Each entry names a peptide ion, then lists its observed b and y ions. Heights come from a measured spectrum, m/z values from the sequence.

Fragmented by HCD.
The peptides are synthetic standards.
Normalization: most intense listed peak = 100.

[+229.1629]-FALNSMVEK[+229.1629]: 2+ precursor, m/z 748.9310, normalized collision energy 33
376.2757	84	y1
377.2386	91	b1
448.2757	100	b2
505.3183	54	y2
561.3598	70	b3
604.3867	39	y3
675.4027	44	b4
735.4272	33	y4
762.4348	40	b5
822.4592	46	y5
893.4752	33	b6
936.5022	58	y6
992.5436	30	b7
1049.5863	37	y7
1120.6234	46	y8
1121.5863	46	b8

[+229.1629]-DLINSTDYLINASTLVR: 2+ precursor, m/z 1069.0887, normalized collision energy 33
175.1190	48	y1
274.1874	6	y2
345.1971	100	b1
387.2714	5	y3
458.2812	96	b2
488.3191	7	y4
571.3653	80	b3
575.3511	10	y5
632.8484	15	y11 2+
646.3882	11	y6
685.4082	34	b4
760.4312	24	y7
772.4402	16	b5
873.5153	22	y8
986.5993	12	y9
988.5148	57	b7
1149.6626	47	y10
1151.5781	16	b8
1264.6896	25	y11
1365.7373	9	y12
1377.7463	10	b10
1452.7693	11	y13
1491.7892	2	b11
1562.8263	2	b12
1566.8123	23	y14
1679.8962	7	y15
1792.9803	4	y16

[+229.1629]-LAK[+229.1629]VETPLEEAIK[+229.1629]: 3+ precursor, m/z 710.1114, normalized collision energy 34
343.2543	19	b1
376.2757	66	y1
386.2783	19	b3 2+
414.2914	8	b2
435.8125	22	b4 2+
489.3598	36	y2
500.3338	100	b5 2+
514.8131	13	y7 2+
550.8576	97	b6 2+
560.3969	39	y3
565.3369	3	y8 2+
599.3840	6	b7 2+
655.9260	35	b8 2+
689.4395	38	y4
720.4473	47	b9 2+
771.5493	3	b3
784.9686	38	b10 2+
818.4821	27	y5
820.4872	32	b11 2+
858.0214	3	y11 2+
870.6177	3	b4
877.0292	7	b12 2+
893.5400	12	y12 2+
931.5662	7	y6
999.6603	8	b5
1028.6189	29	y7
1100.7080	9	b6
1129.6666	9	y8
1258.7092	4	y9
1357.7776	2	y10

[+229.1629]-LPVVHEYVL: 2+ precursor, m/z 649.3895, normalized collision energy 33
231.1703	2	y2
343.2543	6	b1
388.2550	35	b5 2+
452.7763	100	b6 2+
534.3080	49	b7 2+
539.3754	6	b3
583.8422	13	b8 2+
638.4438	22	b4
660.3351	1	y5
775.5027	3	b5
904.5453	2	b6

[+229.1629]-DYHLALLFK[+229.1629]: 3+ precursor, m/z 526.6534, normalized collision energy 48
323.1633	94	b3 2+
345.1971	81	b1
376.2757	42	y1
379.7054	18	b4 2+
415.2239	8	b5 2+
508.2605	100	b2
523.3442	42	y2
636.4282	14	y3
645.3194	54	b3
749.5123	5	y4
758.4034	3	b4
820.5494	3	y5
829.4406	2	b5

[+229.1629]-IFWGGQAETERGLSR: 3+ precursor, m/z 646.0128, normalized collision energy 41
175.1190	79	y1
262.1510	16	y2
294.6824	25	y5 2+
343.2543	100	b1
359.2037	6	y6 2+
375.2350	7	y3
409.7276	27	y7 2+
432.2565	57	y4
474.2489	4	y8 2+
490.3227	85	b2
509.7674	6	y9 2+
573.7968	2	y10 2+
588.3576	7	y5
602.3074	6	y11 2+
630.8182	20	y12 2+
676.4020	33	b3
717.4002	2	y6
723.8578	22	y13 2+
733.4235	43	b4
752.8909	2	b11 2+
781.4017	4	b12 2+
790.4449	40	b5
797.3920	36	y14 2+
818.4479	5	y7
837.9437	1	b13 2+
881.4597	8	b14 2+
918.5035	19	b6
947.4905	2	y8
989.5406	6	b7
1018.5276	3	y9
1118.5833	4	b8
1203.6077	3	y11
1219.6309	4	b9
1260.6292	6	y12
1446.7084	2	y13
1561.7960	2	b12

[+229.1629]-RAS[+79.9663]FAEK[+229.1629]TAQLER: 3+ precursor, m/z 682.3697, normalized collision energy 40
175.1190	100	y1
193.6393	3	b1 2+
304.1616	6	y2
386.2713	27	b1
417.2456	6	y3
457.3084	5	b2
537.8271	11	y7 2+
545.3042	6	y4
602.3484	7	y8 2+
637.8669	4	y9 2+
711.4011	9	y10 2+
717.3890	11	y6
750.9025	2	b9 2+
1074.6469	3	y7

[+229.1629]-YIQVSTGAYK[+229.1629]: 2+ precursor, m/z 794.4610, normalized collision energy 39
376.2757	46	y1
393.2336	100	b1
506.3176	57	b2
539.3391	28	y2
610.3762	13	y3
634.3762	77	b3
667.3976	24	y4
733.4446	32	b4
768.4453	19	y5
820.4766	16	b5
855.4774	66	y6
954.5458	24	y7
1049.5829	18	b8
1082.6044	27	y8
1195.6884	14	y9

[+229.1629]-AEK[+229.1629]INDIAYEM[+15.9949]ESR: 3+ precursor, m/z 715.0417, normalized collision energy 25
175.1190	6	y1
262.1510	35	y2
301.2073	3	b1
391.1936	2	y3
394.2575	4	b3 2+
430.2499	4	b2
450.7996	7	b4 2+
507.8210	8	b5 2+
538.2290	6	y4
565.3345	100	b6 2+
621.8765	23	b7 2+
657.3951	20	b8 2+
667.2715	2	y5
738.9268	13	b9 2+
803.4481	26	b10 2+
830.3349	6	y6
857.4376	5	y12 2+
876.9658	6	b11 2+
901.3720	10	y7
921.9589	5	y13 2+
941.4871	41	b12 2+
985.0031	6	b13 2+
1014.4561	32	y8
1129.4830	2	y9
1243.5260	2	y10

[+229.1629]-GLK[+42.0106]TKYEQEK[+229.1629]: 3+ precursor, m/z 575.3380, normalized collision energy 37
376.2757	100	y1
400.2757	11	b2
481.7972	5	b6 2+
505.3183	69	y2
633.3769	98	y3
762.4195	49	y4
799.5239	5	b5
925.4828	46	y5

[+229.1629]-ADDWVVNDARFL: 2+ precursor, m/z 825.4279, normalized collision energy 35
279.1703	8	y2
301.2073	9	b1
416.2343	26	b2
435.2714	4	y3
506.3085	100	y4
531.2612	62	b3
621.3355	2	y5
686.3464	17	b10 2+
717.3405	25	b4
735.3784	5	y6
759.8806	3	b11 2+
816.4089	36	b5
834.4468	8	y7
915.4774	12	b6
933.5153	5	y8
1029.5203	5	b7
1119.5946	26	y9
1144.5472	30	b8
1215.5844	2	b9
1234.6215	10	y10
1349.6484	5	y11

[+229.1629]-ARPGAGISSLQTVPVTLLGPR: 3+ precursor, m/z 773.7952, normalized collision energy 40
175.1190	6	y1
272.1717	3	y2
301.2073	2	b1
329.1932	7	y3
370.2242	3	b6 2+
426.7663	5	b7 2+
442.2773	6	y4
457.3084	4	b2
470.2823	9	b8 2+
513.7983	28	b9 2+
555.3613	6	y5
570.3403	19	b10 2+
634.3696	44	b11 2+
656.4090	17	y6
682.4198	1	b5
684.8935	12	b12 2+
734.4277	4	b13 2+
739.4412	3	b6
755.4774	11	y7
852.5302	100	y8
939.5573	4	b8
951.5986	13	y9
1026.5894	12	b9
1052.6462	21	y10
1073.1333	2	b20 2+
1139.6735	10	b10
1180.7048	11	y11
1267.7321	3	b11
1293.7889	2	y12
1368.7797	3	b12
1380.8209	1	y13
1467.8481	3	b13

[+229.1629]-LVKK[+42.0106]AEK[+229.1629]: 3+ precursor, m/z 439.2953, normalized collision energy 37
285.7125	2	b3 2+
343.2543	1	b1
370.7652	5	b4 2+
373.7341	4	y4 2+
376.2757	69	y1
406.2838	1	b5 2+
487.3158	15	y6 2+
505.3183	100	y2
570.4177	26	b3
576.3555	85	y3
746.4610	14	y4
874.5559	2	y5